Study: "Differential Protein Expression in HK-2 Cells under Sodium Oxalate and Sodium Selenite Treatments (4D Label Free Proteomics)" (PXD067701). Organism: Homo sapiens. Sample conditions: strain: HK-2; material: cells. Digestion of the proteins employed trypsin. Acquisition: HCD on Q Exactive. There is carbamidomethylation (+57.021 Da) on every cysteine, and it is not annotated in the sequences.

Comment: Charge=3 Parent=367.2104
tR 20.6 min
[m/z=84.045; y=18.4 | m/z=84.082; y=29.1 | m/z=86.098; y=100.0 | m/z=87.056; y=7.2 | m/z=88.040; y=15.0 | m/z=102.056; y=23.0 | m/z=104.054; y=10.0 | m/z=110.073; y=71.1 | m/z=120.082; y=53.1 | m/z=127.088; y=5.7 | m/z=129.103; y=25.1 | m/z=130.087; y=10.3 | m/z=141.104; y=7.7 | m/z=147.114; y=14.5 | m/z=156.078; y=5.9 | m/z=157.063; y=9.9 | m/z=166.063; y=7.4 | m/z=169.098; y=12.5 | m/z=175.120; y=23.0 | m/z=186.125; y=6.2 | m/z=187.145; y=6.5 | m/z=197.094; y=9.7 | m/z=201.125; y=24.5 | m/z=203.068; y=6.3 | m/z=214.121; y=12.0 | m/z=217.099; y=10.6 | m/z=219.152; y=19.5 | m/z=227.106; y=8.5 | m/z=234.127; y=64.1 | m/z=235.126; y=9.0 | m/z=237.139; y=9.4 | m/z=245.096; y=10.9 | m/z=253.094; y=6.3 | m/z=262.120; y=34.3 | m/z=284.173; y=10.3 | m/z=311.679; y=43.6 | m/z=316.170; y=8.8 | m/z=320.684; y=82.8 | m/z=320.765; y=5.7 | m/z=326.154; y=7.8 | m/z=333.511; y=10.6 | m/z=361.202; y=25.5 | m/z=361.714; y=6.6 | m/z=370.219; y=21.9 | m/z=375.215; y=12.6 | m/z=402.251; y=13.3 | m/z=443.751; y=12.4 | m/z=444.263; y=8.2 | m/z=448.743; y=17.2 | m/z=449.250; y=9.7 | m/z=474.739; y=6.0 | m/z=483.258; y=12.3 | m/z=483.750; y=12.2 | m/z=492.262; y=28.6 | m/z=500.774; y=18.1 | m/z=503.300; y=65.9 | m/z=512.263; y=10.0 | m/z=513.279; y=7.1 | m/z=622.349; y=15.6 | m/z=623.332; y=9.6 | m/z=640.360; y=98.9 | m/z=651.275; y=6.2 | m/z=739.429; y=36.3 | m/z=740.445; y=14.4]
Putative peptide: VNFVHTNLR
Probability correct: 99%
Modified residues: none; Chemical formula: C49H78N16O13; Monoisotopic mass: 1098.5934 Da; Precursor error: +14.5 ppm; Protein: Large ribosomal subunit protein uL4 (RPL4, P36578); Protein positions: 37-45; Taxon: Homo sapiens; Measured neutral mass: 1098.609 Da; Peptide ends: one end was not made by the enzyme
Ions assigned:
ion	m/z
immonium L/I	86.10
immonium N	87.06
immonium H	110.07
immonium F	120.08
y1	175.12
a2	186.13
b2-NH3	197.09
b2	214.12
int NF-CO	234.13
int VH	237.14
int NF	262.12
y5-H2O++	311.68
y5++	320.68
parent-H2O+++	361.20
y6++	370.22
y3	402.25
y7++	443.75
y8-NH3++	492.26
y8++	500.77
y4	503.30
y5-H2O	622.35
y5-NH3	623.33
y5	640.36
y6	739.43